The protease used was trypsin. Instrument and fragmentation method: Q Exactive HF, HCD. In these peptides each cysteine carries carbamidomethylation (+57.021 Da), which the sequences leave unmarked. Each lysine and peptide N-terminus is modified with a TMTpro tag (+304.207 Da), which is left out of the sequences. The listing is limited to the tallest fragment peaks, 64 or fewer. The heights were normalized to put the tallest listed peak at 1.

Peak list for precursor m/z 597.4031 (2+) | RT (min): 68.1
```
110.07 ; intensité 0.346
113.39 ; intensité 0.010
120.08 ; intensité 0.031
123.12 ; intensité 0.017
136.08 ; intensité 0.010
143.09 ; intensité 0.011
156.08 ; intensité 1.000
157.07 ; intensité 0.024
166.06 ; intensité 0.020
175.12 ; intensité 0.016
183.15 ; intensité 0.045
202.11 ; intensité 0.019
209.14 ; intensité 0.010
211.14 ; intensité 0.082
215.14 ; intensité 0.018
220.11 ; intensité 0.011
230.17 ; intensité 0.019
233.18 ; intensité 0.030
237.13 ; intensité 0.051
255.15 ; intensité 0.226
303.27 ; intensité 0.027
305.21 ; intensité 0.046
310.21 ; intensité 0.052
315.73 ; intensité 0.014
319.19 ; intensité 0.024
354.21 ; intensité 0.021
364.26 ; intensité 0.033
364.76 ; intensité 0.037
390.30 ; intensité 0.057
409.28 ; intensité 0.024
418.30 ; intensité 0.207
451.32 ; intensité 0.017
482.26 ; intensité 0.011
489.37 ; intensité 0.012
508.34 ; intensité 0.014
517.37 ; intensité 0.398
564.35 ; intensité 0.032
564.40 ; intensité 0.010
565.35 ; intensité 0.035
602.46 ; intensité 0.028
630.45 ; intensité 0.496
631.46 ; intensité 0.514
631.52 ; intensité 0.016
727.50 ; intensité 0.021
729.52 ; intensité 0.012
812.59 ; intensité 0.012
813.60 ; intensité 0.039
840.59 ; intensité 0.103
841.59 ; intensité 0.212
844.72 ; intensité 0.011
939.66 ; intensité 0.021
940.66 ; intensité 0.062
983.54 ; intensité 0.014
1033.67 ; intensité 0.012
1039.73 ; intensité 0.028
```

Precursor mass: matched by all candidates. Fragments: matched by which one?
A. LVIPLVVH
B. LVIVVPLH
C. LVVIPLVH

Selected: A, LVIPLVVH.

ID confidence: near certain
Annotation:
  156.08 y1
  630.45 b3
  517.37 b2
  110.07 H immonium
  255.15 y2
  418.30 b1
  840.59 b5
  211.14 internal IP
  390.30 a1
  310.21 internal VIP
  237.13 y2-18
  305.21 cleaved tag
  183.15 internal IP-28
  564.35 y5
  602.46 a3
  409.28 internal PLVV
  939.66 b6
  354.21 y3
  727.50 b4
  489.37 a2